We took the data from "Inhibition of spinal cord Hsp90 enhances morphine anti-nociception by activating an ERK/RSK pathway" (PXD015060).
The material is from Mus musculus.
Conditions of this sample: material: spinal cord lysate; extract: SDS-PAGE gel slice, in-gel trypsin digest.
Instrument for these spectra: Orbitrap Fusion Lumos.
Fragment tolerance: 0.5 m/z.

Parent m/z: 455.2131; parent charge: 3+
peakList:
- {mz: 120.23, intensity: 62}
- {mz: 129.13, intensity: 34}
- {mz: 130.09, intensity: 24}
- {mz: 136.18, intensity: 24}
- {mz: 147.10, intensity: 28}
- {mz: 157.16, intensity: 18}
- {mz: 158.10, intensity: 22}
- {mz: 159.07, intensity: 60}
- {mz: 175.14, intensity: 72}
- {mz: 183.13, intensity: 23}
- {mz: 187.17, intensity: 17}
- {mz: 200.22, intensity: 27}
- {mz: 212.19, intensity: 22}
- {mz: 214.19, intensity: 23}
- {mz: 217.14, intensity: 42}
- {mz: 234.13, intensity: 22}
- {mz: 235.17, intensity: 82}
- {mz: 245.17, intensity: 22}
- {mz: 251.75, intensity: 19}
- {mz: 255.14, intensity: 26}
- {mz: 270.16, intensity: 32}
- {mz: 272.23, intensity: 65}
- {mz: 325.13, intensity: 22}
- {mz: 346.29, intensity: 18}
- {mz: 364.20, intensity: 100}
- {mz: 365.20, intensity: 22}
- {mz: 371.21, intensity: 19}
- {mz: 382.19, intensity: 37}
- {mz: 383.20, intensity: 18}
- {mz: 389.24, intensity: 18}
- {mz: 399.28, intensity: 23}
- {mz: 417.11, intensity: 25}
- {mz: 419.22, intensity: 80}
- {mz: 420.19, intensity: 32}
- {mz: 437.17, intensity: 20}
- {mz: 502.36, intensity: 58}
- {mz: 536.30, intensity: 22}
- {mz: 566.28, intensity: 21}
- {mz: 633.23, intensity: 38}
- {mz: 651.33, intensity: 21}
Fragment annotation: {"Imm-F": 120.23, "y1-H2O+": 157.16, "y1-NH3+": 158.10, "y1+": 175.14, "b2-H2O+": 217.14, "b2+": 235.17, "y2-NH3+": 255.14, "y2+": 272.23, "b3-H2O+": 364.20, "b3-H2O+ isotope": 365.20, "b3+": 382.19, "y3+": 419.22, "y3+ isotope": 420.19, "b5+": 536.30, "y4+": 566.28, "b6+": 651.33}
Best match: HPFPGDFM[Oxidation]FPR (prob. 99%)
Theoretical neutral mass: 1362.6179 Da; Explained intensity: 53%; Cleavages seen: 8 of 10; Organism: Mus musculus; Order not shown by the fragments: H1-P2, P4-G5